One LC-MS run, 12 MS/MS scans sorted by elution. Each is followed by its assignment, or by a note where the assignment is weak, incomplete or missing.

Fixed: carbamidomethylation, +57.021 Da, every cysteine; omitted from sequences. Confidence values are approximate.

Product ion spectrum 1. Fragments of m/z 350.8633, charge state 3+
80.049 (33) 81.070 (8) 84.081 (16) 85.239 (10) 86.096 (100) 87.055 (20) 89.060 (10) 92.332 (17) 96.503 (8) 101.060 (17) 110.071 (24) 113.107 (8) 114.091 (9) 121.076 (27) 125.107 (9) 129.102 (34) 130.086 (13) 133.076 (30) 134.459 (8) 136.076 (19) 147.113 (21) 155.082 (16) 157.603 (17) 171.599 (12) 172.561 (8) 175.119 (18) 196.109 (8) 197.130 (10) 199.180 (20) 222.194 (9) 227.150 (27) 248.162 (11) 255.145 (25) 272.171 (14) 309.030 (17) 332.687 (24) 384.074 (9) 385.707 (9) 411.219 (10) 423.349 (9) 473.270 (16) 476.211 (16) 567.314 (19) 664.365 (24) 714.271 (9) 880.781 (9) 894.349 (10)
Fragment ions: -
Peptide matches: unidentified
Precursor neutral mass: 1049.568 Da

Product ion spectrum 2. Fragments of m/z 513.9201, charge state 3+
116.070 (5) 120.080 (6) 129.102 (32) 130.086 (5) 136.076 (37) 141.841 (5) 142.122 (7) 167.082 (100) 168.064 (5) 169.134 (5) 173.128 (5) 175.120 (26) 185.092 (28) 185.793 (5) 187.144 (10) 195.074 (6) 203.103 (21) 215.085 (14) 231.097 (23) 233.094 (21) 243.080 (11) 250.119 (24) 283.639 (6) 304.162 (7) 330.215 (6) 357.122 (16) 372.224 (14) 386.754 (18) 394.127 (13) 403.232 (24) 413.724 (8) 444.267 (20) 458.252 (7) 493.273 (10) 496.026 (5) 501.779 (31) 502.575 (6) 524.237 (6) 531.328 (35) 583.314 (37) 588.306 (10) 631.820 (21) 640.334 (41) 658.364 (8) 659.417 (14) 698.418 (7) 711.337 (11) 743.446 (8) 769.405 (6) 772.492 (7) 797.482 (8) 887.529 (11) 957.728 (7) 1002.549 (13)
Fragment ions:
  175.120 y1
  304.162 y2
  403.232 y3
  531.328 y4
  659.417 y5
  330.215 y5++
  772.492 y6
  386.754 y6++
  887.529 y7
  444.267 y7++
  1002.549 y8
  501.779 y8++
  583.314 y9++
  640.334 y10++
  493.273 y8-NH3++
  631.820 y10-NH3++
  243.080 b2-H2O
  357.122 b3-H2O
  233.094 a2
  136.076 imm(Y)
Peptide matches:
1. EMNYDDLKKVER, 99%
Modifications: none
Share of listed intensity explained: 48%
Bonds covered: 10 of 11
Precursor neutral mass: 1538.738 Da

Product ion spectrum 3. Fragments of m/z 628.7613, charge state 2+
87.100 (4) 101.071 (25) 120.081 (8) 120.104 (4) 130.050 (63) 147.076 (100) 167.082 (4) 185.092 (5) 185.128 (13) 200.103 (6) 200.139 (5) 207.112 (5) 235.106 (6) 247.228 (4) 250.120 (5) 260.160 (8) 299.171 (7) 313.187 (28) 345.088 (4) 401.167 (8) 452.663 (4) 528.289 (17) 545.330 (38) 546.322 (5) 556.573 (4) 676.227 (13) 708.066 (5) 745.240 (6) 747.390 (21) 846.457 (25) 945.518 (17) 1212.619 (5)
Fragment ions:
  147.076 y1
  260.160 y2
  235.106 b2
  130.050 y1-NH3
  207.112 a2
  167.082 int SP-H2O
  185.092 int SP
  401.167 int PSTD
  676.227 int PSTDCD
  101.071 imm(Q)
  120.081 imm(F)
Peptide matches:
1. FSPSTDCDSIQ, 65%
2. anything else, 35%
Precursor neutral mass: 1255.508 Da
Likely also present: LAQVVSDPSLTK (2+, m/z 629.35): b2 185.128, b3 313.187, y5 545.330, y7 747.390, y8 846.457

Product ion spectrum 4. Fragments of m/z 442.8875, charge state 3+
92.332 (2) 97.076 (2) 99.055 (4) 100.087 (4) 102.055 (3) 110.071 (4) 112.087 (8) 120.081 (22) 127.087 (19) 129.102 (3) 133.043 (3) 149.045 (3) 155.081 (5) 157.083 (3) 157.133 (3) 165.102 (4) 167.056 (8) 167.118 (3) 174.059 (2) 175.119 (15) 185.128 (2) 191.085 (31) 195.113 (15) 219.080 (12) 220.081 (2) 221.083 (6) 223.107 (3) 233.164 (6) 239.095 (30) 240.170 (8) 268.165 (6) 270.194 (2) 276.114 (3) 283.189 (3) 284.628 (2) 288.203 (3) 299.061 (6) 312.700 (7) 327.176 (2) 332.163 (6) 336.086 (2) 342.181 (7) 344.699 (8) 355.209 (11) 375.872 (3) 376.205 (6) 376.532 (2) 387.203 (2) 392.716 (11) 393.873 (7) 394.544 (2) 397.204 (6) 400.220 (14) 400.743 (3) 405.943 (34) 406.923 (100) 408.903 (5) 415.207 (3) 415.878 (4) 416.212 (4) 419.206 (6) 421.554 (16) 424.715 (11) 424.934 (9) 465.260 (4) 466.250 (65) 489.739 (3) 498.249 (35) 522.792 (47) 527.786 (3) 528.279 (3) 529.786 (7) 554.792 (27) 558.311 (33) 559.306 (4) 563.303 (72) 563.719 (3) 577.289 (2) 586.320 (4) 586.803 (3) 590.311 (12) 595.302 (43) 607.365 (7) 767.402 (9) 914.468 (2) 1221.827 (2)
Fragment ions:
  175.119 y1
  419.206 y3
  344.699 y5++
  424.715 y6++
  498.249 y7++
  554.792 y8++
  590.311 y9++
  393.873 y9+++
  219.080 b2
  332.163 b3
  355.209 y3-CH4SO
  312.700 y5-CH4SO++
  392.716 y6-CH4SO++
  466.250 y7-CH4SO++
  489.739 y7-NH3++
  522.792 y8-CH4SO++
  558.311 y9-CH4SO++
  155.081 b2-CH4SO
  268.165 b3-CH4SO
  191.085 a2
  421.554 precursor-CH4SO+++
  577.289 int FCLR
  112.087 imm(R-NH3)
  120.081 imm(F)
  133.043 imm(C(cam))
Peptide matches:
1. M[Oxidation]ALFCLRPM[Oxidation]R, 99%
Modifications: oxidation on M1 and oxidation on M9
Share of listed intensity explained: 44%
Bonds covered: 7 of 9
Precursor neutral mass: 1325.641 Da

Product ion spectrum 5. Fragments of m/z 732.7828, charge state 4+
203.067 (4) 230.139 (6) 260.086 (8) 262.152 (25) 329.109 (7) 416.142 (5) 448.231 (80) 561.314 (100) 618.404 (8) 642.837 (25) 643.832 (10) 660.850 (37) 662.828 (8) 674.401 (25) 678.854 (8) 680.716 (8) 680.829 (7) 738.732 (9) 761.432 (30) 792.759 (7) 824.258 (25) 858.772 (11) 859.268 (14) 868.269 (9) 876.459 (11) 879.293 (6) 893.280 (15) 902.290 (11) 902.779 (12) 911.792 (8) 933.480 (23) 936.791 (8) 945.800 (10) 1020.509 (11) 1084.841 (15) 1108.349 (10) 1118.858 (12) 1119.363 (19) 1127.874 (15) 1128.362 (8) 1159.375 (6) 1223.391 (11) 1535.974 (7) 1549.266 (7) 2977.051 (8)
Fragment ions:
  262.152 y2
  448.231 y3
  561.314 y4
  674.401 y5
  761.432 y6
  876.459 y7
  933.480 y8
  1020.509 y9
  1108.349 b9
  1223.391 b10
  680.716 b11++
  824.258 b14++
  1127.874 b21++
  1159.375 b10-CH4SO
  858.772 b15-H2O++
  859.268 b15-NH3++
  902.290 b16-H2O++
  902.779 b16-NH3++
  945.800 b17-H2O++
  1118.858 b21-H2O++
  1119.363 b21-NH3++
  203.067 int DS
  260.086 int GDS
Peptide matches:
1. M[Oxidation]NRDDDDDDDHDGDSSSSGDSLLWSR, 90%
Modifications: oxidation on M1
Share of listed intensity explained: 68%
Bonds covered: 12 of 25
Precursor neutral mass: 2927.102 Da

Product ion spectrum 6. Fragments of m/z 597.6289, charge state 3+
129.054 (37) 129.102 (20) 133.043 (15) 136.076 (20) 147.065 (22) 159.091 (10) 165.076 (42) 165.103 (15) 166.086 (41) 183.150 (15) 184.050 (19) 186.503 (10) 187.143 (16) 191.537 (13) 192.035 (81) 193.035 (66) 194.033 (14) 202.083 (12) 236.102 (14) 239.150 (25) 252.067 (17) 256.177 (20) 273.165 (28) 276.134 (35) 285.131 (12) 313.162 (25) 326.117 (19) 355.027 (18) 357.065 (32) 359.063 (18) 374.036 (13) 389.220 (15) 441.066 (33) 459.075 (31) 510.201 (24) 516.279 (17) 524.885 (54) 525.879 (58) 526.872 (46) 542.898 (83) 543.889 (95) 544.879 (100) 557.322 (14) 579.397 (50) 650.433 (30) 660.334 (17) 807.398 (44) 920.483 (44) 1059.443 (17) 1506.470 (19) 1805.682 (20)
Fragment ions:
  166.086 y1
  326.117 y2
  510.201 y4
  256.177 b2
  579.397 b5
  650.433 b6
  239.150 b2-NH3
  133.043 imm(C(cam))
Peptide matches:
1. VRPLLANCGVNSPSCF, 90%
Modifications: only the fixed ones
Share of listed intensity explained: 14%
Bonds covered: 6 of 15
Precursor neutral mass: 1789.865 Da

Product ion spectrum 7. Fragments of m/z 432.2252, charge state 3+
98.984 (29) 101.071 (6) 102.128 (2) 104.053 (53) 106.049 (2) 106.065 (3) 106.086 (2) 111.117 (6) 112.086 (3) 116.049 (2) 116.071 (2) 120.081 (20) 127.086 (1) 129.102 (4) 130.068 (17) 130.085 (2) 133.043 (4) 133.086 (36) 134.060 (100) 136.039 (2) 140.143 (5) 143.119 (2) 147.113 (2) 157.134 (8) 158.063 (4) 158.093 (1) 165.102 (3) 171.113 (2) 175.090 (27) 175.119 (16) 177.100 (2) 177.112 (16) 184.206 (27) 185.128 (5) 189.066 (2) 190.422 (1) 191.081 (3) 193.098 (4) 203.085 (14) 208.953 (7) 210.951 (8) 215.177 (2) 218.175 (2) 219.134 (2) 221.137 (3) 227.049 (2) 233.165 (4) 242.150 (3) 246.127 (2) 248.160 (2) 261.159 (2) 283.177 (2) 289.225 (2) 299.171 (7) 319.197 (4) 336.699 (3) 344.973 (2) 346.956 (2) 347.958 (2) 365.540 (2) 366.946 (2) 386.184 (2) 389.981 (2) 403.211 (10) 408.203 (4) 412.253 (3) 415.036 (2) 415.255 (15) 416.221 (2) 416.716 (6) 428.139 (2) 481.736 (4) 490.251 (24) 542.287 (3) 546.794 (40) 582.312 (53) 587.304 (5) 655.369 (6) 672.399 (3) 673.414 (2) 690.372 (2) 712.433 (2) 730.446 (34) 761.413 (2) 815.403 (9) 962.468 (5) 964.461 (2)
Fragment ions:
  175.119 y1
  403.211 y3
  672.399 y5
  336.699 y5++
  416.716 y6++
  490.251 y7++
  546.794 y8++
  582.312 y9++
  203.085 b2
  158.093 y1-NH3
  386.184 y3-NH3
  542.287 y4-NH3
  655.369 y5-NH3
  815.403 y6-NH3
  408.203 y6-NH3++
  962.468 y7-NH3
  481.736 y7-NH3++
  175.090 a2
  157.134 int AL-CO
  185.128 int AL
  233.165 int LF-CO
  261.159 int LF
  104.053 imm(M)
  112.086 imm(R-NH3)
  120.081 imm(F)
  133.043 imm(C(cam))
Peptide matches:
1. MALFCLRPMR, 99%
Modifications: only the fixed ones
Share of listed intensity explained: 44%
Bonds covered: 7 of 9
Precursor neutral mass: 1293.654 Da

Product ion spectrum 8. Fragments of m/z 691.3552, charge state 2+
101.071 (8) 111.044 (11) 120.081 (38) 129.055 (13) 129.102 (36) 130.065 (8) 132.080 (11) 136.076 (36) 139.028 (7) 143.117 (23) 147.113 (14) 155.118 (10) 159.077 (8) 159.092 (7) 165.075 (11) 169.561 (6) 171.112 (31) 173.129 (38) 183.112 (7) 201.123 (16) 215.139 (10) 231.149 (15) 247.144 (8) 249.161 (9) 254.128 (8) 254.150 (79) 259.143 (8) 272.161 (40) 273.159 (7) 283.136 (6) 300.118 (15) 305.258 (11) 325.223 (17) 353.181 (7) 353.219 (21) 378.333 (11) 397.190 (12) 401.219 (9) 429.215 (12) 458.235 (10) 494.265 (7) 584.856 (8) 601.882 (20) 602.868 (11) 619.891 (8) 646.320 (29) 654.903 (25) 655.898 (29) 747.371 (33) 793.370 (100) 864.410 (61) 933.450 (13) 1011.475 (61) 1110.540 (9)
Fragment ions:
  147.113 y1
  494.265 y4
  793.370 y7
  397.190 y7++
  864.410 y8
  1011.475 y9
  1110.540 y10
  171.112 b2
  272.161 b3
  129.102 y1-H2O
  254.150 b3-H2O
  353.219 b4-H2O
  143.117 a2
  173.129 int TV-CO
  183.112 int TV-H2O
  201.123 int TV
  215.139 int LT
  247.144 int VF
  300.118 int PSD
  120.081 imm(F)
Peptide matches:
1. GLTVFAPSDEAFK, 99%
Modifications: none
Share of listed intensity explained: 59%
Bonds covered: 7 of 12
Precursor neutral mass: 1380.696 Da

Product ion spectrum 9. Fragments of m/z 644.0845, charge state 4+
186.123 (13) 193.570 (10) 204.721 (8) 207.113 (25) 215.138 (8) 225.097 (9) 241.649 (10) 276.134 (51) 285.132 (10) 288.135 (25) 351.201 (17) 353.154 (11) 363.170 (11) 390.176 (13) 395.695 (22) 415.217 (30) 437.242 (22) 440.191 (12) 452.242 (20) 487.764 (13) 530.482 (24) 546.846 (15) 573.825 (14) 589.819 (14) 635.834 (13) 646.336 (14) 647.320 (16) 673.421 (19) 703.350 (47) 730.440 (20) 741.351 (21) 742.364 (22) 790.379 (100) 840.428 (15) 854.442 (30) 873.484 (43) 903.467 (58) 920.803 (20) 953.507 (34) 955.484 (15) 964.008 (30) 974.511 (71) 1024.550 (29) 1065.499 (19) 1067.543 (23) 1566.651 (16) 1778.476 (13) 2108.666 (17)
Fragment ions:
  351.201 y3
  452.242 y4
  646.336 y6
  703.350 y7
  790.379 y8
  395.695 y8++
  903.467 y9
  974.511 y10
  487.764 y10++
  964.008 y19++
  647.320 b6
  186.123 y2-H2O
  288.135 b3-H2O
  742.364 b14-NH3++
  955.484 b19-H2O++
  276.134 int FQ
  353.154 int GGHT
  390.176 int FQN
  415.217 int SDLV
Peptide matches:
1. ASFQNVGLDRPSDLVALSGGHTFGK, 90%
Modifications: none
Share of listed intensity explained: 53%
Bonds covered: 8 of 24
Precursor neutral mass: 2572.309 Da

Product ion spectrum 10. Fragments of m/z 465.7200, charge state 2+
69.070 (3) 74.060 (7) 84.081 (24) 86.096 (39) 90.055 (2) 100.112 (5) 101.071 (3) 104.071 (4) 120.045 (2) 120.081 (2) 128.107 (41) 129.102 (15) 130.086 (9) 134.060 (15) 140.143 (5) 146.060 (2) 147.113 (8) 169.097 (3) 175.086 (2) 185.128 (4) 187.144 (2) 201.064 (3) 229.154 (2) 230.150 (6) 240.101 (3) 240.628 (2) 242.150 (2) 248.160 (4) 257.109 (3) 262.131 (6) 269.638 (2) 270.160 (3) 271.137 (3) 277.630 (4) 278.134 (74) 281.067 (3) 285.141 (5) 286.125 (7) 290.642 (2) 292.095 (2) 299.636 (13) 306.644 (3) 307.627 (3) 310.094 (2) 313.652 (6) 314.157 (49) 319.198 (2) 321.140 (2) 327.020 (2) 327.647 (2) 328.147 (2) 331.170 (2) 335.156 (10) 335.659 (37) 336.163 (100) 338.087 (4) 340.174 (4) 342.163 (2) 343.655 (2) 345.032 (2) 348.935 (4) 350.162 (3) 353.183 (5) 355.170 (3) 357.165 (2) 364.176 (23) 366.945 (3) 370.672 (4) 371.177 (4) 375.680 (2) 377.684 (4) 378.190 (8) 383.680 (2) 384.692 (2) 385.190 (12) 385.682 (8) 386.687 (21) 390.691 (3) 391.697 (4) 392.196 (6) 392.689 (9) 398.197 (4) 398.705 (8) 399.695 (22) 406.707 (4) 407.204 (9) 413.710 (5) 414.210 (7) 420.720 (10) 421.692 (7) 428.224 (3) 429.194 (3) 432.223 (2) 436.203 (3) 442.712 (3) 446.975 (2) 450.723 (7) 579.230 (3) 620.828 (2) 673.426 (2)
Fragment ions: -
Peptide matches: none found
Precursor neutral mass: 929.425 Da

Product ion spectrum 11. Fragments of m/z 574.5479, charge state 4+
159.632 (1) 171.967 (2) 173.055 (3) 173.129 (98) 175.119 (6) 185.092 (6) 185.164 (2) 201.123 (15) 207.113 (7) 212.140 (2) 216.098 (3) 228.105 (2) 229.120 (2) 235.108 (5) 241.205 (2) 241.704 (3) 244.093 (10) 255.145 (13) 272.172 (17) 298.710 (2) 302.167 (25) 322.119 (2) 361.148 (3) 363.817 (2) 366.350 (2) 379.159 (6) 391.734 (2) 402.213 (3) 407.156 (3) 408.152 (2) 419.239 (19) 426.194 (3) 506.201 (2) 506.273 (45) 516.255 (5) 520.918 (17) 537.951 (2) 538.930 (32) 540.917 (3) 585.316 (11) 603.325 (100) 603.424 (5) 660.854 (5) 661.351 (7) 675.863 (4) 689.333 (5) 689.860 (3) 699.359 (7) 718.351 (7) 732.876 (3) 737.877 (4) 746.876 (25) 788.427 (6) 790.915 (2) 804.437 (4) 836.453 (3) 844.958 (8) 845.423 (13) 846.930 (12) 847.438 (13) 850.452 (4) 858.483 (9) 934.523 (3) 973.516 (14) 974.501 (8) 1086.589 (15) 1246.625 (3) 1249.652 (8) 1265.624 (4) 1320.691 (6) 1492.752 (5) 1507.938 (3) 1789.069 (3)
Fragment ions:
  175.119 y1
  272.172 y2
  419.239 y3
  506.273 y4
  603.325 y5
  302.167 y5++
  718.351 y6
  788.427 y13++
  844.958 y14++
  201.123 b2
  732.876 b13++
  846.930 b15++
  255.145 y2-NH3
  402.213 y3-NH3
  585.316 y5-H2O
  836.453 y14-NH3++
  426.194 b5-H2O
  173.129 a2
  173.055 int GD
  185.092 int PS
  207.113 int AY-CO
  229.120 int LD
  235.108 int AY
  244.093 int GDA
  407.156 int GDAY
  847.438 b15++ 13C
Peptide matches:
1. SIGDAYLKRPEFSLDPSFPR, 99%
Modifications: none
Share of listed intensity explained: 62%
Bonds covered: 10 of 19
Precursor neutral mass: 2294.162 Da

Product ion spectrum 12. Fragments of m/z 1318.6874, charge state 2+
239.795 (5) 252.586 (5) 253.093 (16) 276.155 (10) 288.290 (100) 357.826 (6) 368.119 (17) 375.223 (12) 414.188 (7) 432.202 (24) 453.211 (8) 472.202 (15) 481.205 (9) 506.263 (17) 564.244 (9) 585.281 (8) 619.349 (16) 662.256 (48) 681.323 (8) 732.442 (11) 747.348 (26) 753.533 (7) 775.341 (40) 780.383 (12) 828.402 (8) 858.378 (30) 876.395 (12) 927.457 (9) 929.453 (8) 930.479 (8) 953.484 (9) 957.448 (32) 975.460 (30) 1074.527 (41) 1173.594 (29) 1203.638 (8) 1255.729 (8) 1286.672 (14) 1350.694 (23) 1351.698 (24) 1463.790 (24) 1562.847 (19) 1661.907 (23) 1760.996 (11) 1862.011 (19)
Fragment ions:
  276.155 y2
  375.223 y3
  506.263 y4
  619.349 y5
  732.442 y6
  1203.638 y10
  1350.694 y11
  1463.790 y12
  1562.847 y13
  1661.907 y14
  1760.996 y15
  1862.011 y16
  432.202 b3
  662.256 b5
  775.341 b6
  876.395 b7
  975.460 b8
  1074.527 b9
  1173.594 b10
  1286.672 b11
  414.188 b3-H2O
  858.378 b7-H2O
  957.448 b8-H2O
  747.348 a6
  253.093 int HD
  368.119 int HDD
  472.202 int IDNE
  481.205 int HDDI
  1351.698 y11 13C
Peptide matches:
1. FFHDDITVVVIFIDNELLMVEK, 99%
Modifications: none
Share of listed intensity explained: 74%
Bonds covered: 14 of 21
Precursor neutral mass: 2635.360 Da

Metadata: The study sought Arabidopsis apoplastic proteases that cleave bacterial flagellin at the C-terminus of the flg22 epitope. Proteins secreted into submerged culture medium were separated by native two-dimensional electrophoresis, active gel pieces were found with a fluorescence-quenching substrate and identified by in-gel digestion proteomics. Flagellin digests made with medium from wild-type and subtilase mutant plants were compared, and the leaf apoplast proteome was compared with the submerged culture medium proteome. Recorded for this sample: organism: Arabidopsis thaliana; strain: Columbia; material: native 2D gel piece of submerged culture medium; genotype: wild type; medium: B5 liquid medium with 1% sucrose; extract: in-gel Lys-C/trypsin digest; in-gel activity: negative control spot. Digest: trypsin. The instrument in this experiment was Q Exactive; ions were fragmented by HCD.